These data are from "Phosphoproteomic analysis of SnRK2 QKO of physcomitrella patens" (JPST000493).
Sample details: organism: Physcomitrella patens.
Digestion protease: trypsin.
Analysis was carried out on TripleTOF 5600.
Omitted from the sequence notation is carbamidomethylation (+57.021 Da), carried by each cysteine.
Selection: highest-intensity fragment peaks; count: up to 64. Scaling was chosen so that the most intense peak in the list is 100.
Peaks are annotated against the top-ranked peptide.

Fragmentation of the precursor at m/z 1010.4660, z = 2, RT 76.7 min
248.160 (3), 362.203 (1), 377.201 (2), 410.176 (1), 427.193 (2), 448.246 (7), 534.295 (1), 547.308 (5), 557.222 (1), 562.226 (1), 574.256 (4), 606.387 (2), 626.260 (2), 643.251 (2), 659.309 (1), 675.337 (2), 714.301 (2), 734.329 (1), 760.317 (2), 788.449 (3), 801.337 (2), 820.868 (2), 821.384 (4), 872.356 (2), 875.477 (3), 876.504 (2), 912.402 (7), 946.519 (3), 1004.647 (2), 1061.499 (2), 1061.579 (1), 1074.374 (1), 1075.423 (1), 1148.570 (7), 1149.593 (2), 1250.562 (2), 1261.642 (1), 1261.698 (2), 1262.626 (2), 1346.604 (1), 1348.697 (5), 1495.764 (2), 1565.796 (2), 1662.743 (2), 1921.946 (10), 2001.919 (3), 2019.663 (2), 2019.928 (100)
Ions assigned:
248.16: y2
377.20: y3
448.25: y4
547.31: y5
788.45: y7
875.48: y8
946.52: y9
1148.57: y11
1261.64: y12
1348.70: y13
1495.76: y14
1662.74: y15
872.36: b8
427.19: b5-H3PO4
574.26: b6-H3PO4
2019.93: parent
Top hit: VGSNS(ph)FSLSDASLQVAETK - 0.80; VGS(ph)NSFSLSDASLQVAETK - 0.15
Precursor neutral mass: 2018.917 Da